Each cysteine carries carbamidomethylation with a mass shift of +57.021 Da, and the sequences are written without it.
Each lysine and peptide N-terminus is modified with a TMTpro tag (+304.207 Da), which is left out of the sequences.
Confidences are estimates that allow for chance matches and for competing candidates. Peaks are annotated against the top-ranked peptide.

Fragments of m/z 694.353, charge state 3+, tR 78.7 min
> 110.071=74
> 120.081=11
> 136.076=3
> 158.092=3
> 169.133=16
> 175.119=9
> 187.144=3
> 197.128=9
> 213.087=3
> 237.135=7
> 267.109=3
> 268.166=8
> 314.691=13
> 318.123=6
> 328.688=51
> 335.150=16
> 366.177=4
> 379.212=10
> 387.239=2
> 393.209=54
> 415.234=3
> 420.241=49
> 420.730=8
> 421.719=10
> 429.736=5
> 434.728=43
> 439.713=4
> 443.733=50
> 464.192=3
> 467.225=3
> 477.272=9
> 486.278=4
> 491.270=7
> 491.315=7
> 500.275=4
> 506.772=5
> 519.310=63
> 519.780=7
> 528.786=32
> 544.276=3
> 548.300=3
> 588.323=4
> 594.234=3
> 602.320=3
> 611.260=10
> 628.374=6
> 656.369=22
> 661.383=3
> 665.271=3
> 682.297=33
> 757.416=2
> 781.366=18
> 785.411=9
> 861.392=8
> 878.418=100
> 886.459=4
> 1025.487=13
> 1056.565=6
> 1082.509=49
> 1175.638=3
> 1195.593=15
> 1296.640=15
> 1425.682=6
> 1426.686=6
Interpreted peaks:
175.119  y1+
335.150  y2+
464.192  y3+
611.260  y4+
682.297  y5+
781.366  y6+
878.418  y7+
439.713  y7++
1025.487  y8+
1082.509  y9+
1195.593  y10+
1296.640  y11+
1425.682  y12+
420.241  b1+
519.310  b2+
656.369  b3+
328.688  b3++
785.411  b4+
393.209  b4++
886.459  b5+
443.733  b5++
500.275  b6++
1056.565  b7+
528.786  b7++
602.320  b8++
158.092  y1-NH3+
318.123  y2-NH3+
594.234  y4-NH3+
665.271  y5-NH3+
861.392  y7-NH3+
434.728  b5-H2O++
491.270  b6-H2O++
519.780  b7-H2O++
491.315  a2+
628.374  a3+
757.416  a4+
169.133  internal-PV-CO
197.128  internal-PV
237.135  internal-VH
267.109  internal-HE
268.166  internal-PVA
366.177  internal-VHE
415.234  internal-LGFP
467.225  internal-VHET
544.276  internal-PVAFE
110.071  imm. H
120.081  imm. F
1426.686  y12+ 13C
Proposed peptides:
* DVHETLGFPVAFECR, probability 99%
Modifications: only the fixed ones
Chemical formula: C87[13C]7H142N22[15N]2O27S
Calculated monoisotopic mass: 2080.0373 Da
Bond coverage: 14 of 14
From protein: Titin (Ttn, A2ASS6)
Taxon: Mus musculus

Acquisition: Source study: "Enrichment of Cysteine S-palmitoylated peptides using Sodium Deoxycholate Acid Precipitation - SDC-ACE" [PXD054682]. Species in the dataset: Acyrthosiphon pisum and Mus musculus. Digestion: trypsin. Fragmentation mode: HCD.